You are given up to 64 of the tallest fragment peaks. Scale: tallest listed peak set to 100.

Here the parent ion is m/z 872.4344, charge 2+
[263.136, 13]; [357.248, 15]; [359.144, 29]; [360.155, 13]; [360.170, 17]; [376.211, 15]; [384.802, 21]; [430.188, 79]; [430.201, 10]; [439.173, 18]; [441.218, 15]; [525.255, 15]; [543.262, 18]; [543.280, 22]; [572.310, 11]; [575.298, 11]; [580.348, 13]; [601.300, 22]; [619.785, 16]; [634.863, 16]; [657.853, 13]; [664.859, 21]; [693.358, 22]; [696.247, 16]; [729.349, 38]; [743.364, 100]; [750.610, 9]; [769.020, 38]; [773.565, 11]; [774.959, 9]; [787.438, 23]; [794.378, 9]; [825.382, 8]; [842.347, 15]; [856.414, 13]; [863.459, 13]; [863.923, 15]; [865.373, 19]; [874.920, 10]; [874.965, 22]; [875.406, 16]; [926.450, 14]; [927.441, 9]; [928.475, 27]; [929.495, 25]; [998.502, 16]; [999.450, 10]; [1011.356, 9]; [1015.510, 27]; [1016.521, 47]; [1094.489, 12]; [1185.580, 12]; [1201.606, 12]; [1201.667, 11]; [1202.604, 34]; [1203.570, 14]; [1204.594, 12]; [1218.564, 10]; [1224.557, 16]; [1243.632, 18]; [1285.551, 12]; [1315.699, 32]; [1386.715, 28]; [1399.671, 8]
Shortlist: {"(carb)-DTVAIWSGKPPLC(cam)EK": "35%", "something unlisted": "65%"}
Labelled peaks:
- y6, 743.364
- y8, 928.475
- y9, 1015.510
- y10, 1201.606
- y10^2+, 601.300
- y11^2+, 657.853
- y12^2+, 693.358
- b4, 430.188
- b5, 543.280
- b6, 729.349
- y9-17, 998.502
- b5-18, 525.255
- parent-17^2+, 863.923

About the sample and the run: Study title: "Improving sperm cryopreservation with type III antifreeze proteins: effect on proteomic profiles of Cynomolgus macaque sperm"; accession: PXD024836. Sample details: organism: Macaca fascicularis; material: sperm. The protease used was trypsin. For these measurements the instrument was timsTOF Pro.